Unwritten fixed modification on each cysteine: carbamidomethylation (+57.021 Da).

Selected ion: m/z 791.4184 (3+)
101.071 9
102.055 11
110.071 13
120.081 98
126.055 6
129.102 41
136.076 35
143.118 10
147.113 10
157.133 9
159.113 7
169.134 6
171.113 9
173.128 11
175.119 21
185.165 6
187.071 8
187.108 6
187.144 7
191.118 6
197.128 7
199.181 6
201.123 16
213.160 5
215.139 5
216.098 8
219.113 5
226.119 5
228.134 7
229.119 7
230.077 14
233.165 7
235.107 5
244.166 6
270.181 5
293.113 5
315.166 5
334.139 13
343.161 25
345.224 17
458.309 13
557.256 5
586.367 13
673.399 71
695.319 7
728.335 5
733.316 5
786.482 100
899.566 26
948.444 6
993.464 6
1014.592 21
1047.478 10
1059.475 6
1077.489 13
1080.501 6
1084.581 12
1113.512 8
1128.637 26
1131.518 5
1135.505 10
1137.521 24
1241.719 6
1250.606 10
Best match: FSIK[Hex]SNYELNDILSQLGIR (prob. 85%)
Mods: a hexose on K4; Matched intensity: 66%; Bond coverage: 11 of 18; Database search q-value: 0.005
Assigned peaks: {"101.07": "immonium Q", "102.06": "immonium E", "120.08": "immonium F", "136.08": "immonium Y", "143.12": "int LG-CO", "171.11": "int LG", "173.13": "int SI-CO", "175.12": "y1", "201.12": "int SI", "216.10": "int SQ", "228.13": "int LN", "229.12": "int DI", "230.08": "int ND", "235.11": "b2", "293.11": "int YE", "343.16": "int LND", "345.22": "y3", "458.31": "y4", "557.26": "b8-H2O²⁺", "586.37": "y5", "673.40": "y6", "728.34": "b11-H2O²⁺", "786.48": "y7", "899.57": "y8", "1014.59": "y9", "1113.51": "b8-H2O", "1128.64": "y10", "1131.52": "b8", "1241.72": "y11"}

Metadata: Digestion was done with trypsin. The spectra were recorded on Q Exactive HF-X.